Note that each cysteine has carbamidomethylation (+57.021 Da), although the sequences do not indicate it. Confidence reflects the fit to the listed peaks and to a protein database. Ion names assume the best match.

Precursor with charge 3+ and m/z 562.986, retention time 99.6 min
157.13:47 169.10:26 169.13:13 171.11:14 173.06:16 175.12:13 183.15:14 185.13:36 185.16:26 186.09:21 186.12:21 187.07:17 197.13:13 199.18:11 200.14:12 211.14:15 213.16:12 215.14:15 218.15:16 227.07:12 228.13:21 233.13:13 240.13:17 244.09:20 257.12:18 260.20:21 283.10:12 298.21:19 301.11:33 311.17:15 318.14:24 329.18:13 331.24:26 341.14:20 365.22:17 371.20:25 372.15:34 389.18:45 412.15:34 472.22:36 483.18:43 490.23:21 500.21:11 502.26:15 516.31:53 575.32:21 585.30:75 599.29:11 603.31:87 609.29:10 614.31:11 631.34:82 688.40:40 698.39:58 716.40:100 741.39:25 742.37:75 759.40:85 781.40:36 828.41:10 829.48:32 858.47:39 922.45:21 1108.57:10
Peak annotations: 260.20 (y2 +IK) | 331.24 (y3 +A) | 516.31 (y5 +GQ) | 631.34 (y6 +D) | 759.40 (y7 +Q) | 858.47 (y8 +V) | 211.14 (b2 +IP) | 502.26 (b5 +YGA) | 603.31 (b6 +T) | 716.40 (b7 +L) | 829.48 (b8 +L) | 614.31 (y6-NH3) | 741.39 (y7-H2O) | 742.37 (y7-NH3) | 371.20 (y7-H2O^2) | 585.30 (b6-H2O) | 698.39 (b7-H2O) | 183.15 (a2) | 575.32 (a6) | 688.40 (a7) | 157.13 (internal-AI-CO) | 173.06 (internal-DG) | 185.13 (internal-AI) | 185.16 (internal-LV-CO) | 186.09 (internal-GQ) | 197.13 (internal-TL-H2O) | 200.14 (internal-VQ-CO) | 213.16 (internal-LV) | 215.14 (internal-TL) | 228.13 (internal-VQ) | 244.09 (internal-QD) | 257.12 (internal-GQA) | 301.11 (internal-QDG) | 318.14 (internal-PYG) | 372.15 (internal-DGQA) | 389.18 (internal-PYGA) | 490.23 (internal-PYGAT)
Shortlist:
1) IPYGATLLVQDGQAIK (prob. 0.99)
PTMs: none
Formula: C77H127N19O23
Monoisotopic mass: 1685.9352 Da
Intensity explained: 73%
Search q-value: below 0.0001
Protein's organism: Cupriavidus metallidurans
Precursor neutral mass: 1685.936 Da

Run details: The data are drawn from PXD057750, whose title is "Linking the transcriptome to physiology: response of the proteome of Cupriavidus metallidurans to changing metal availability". The sample comes from Cupriavidus metallidurans CH34. Recorded for this sample: medium: Tris-buffered mineral salt medium with sodium gluconate. The enzyme used for digestion was trypsin. Instrument: Orbitrap Exploris 480; fragmentation: HCD.